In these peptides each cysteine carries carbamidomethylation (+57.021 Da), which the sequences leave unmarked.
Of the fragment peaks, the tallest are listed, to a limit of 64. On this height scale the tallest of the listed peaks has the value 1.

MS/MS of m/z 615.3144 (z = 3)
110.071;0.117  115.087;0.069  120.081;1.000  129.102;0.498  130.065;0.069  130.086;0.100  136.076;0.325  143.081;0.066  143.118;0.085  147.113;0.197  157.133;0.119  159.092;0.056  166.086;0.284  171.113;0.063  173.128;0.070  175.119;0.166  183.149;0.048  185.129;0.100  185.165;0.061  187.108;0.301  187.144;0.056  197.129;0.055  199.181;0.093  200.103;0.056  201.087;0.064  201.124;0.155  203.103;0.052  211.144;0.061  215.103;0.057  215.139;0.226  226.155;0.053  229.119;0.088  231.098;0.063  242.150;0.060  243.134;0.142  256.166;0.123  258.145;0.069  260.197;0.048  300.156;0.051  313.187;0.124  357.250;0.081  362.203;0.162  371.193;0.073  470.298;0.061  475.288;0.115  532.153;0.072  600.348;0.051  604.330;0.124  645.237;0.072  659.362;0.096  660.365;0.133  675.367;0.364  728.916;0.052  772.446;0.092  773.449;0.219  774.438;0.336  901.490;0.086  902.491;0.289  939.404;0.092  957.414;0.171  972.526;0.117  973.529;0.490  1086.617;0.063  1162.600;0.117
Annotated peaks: [(147.113, "y1 +K"), (362.203, "y3 +SQ"), (475.288, "y4 +L"), (604.330, "y5 +E"), (675.367, "y6 +A"), (774.438, "y7 +V"), (200.103, "b2 +QA"), (313.187, "b3 +I"), (957.414, "b9"), (129.102, "y1-18"), (130.086, "y1-17"), (258.145, "y2-17"), (939.404, "b9-18"), (300.156, "internal-VAE")]
Leading candidate: QAIIDGDEDIVAELSQK 99%
PTMs: none | Chemical formula: C78H130N20O31 | Theoretical neutral mass: 1842.9211 Da | Error: +0.2 ppm | Backbone bonds with an ion: 9 of 16 | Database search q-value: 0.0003 | Residues the ladder does not order: Q1-A2, I4-D9, S15-Q16
Probable co-eluting peptide: AAIAEINALWR [z=2] - b2 143.081, y1 175.119, b3 256.166, y5 659.362, y6 772.446, y7 901.490, y8 972.526

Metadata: Proteins were proteolysed with trypsin. Acquisition details: instrument Orbitrap Exploris 480, fragmentation HCD.